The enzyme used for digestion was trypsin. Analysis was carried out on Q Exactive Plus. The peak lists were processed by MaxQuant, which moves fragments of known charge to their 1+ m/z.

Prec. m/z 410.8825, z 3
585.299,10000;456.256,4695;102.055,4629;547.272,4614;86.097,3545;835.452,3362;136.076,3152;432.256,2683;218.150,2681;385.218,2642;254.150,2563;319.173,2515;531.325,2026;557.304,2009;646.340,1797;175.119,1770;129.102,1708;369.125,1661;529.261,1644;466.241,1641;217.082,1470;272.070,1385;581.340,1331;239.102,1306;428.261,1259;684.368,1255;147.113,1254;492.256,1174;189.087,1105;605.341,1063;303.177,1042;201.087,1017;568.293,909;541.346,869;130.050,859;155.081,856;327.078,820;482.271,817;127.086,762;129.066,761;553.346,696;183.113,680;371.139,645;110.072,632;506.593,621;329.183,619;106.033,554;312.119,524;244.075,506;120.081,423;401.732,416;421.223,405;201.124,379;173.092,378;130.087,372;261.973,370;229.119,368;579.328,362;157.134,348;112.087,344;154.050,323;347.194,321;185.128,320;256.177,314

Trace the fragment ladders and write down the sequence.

Precursor m/z 410.8825, charge 3+, neutral mass 1229.626 Da.

y series (read from the C-terminus; start 19.018, water plus a proton):
y1 147.113: +128.095 = K
y2 218.150: +71.037 = A
y3 347.194: +129.044 = E
y5 547.272: +200.078 = a gap that may be A + E (this step gives no order)
y6 646.340: +99.068 = V
Subtract the last y ion from the whole peptide (MH+): 584.29 = an unread stretch

b ions in order from the N-terminus, measured from a proton (1.007):
b2 256.177: +255.170 = a gap that may be R + V (this step gives no order)
b3 385.218: +129.041 = E
b4 456.256: +71.038 = A
b5 585.299: +129.043 = E
b6 684.368: +99.069 = V

Combined: <gap 255.170>EAEV<gap 200.078>EAK. These steps give only the mass of each gap.

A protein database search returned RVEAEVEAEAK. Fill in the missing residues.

255.170: RV, 255.170 by calculation
200.078: EA, 200.080 by calculation
Total: 1229.625 Da calculated, 1229.626 Da from the precursor.

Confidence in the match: firm
Fragment annotation: imm(E) (102.055); imm(R-NH3) (112.087); b2-NH3++ (120.081); y1-H2O+ (129.102); y1-NH3+ (130.087); y1+ (147.113); y2-NH3+ (201.124); y2+ (218.150); b2+ (256.177); y3-H2O+ (329.183); y3+ (347.194); b3+ (385.218); a4+ (428.261); b4+ (456.256); y5-H2O+ (529.261); y5+ (547.272); a5+ (557.304); b5+ (585.299); y6+ (646.340); b6+ (684.368)